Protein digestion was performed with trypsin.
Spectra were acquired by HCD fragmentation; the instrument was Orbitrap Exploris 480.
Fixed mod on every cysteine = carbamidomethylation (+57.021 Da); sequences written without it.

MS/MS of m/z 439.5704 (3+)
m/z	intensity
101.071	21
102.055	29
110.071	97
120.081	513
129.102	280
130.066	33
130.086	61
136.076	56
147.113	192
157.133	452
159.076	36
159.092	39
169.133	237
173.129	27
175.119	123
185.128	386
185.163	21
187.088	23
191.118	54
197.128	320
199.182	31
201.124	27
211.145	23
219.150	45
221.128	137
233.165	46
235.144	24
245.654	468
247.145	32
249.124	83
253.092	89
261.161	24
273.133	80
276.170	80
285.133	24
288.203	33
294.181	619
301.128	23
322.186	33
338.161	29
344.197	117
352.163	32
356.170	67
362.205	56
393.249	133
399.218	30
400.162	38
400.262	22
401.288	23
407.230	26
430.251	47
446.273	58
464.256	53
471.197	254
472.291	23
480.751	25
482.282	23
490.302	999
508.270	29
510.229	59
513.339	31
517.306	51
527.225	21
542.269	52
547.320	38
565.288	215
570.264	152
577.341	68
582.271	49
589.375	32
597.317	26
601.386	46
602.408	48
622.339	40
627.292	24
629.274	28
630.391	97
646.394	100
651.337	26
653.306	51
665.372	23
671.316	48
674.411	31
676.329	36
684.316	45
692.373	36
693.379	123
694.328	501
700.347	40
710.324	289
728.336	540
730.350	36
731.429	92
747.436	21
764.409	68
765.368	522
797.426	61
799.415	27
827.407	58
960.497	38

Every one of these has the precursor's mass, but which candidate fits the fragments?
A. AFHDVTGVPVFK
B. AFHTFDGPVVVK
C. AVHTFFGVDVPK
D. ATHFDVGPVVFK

Candidate A, AFHDVTGVPVFK.

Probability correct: 0.99
Ion assignments:
  147.113 y_1
  294.181 y_2
  393.249 y_3
  197.128 y_3++
  490.302 y_4
  245.654 y_4++
  589.375 y_5
  646.394 y_6
  747.436 y_7
  356.170 b_3
  471.197 b_4
  570.264 b_5
  671.316 b_6
  728.336 b_7
  827.407 b_8
  129.102 y_1-H2O
  130.086 y_1-NH3
  276.170 y_2-H2O
  472.291 y_4-H2O
  338.161 b_3-H2O
  653.306 b_6-H2O
  710.324 b_7-H2O
  191.118 a_2
  542.269 a_5
  799.415 a_8
  159.076 int(TG)
  173.129 int(VT-CO)
  201.124 int(VT)
  219.150 int(VF-CO)
  247.145 int(VF)
  253.092 int(HD)
  285.133 int(FH)
  344.197 int(PVF)
  352.163 int(HDV)
  400.162 int(FHD)
  110.071 immonium H
  120.081 immonium F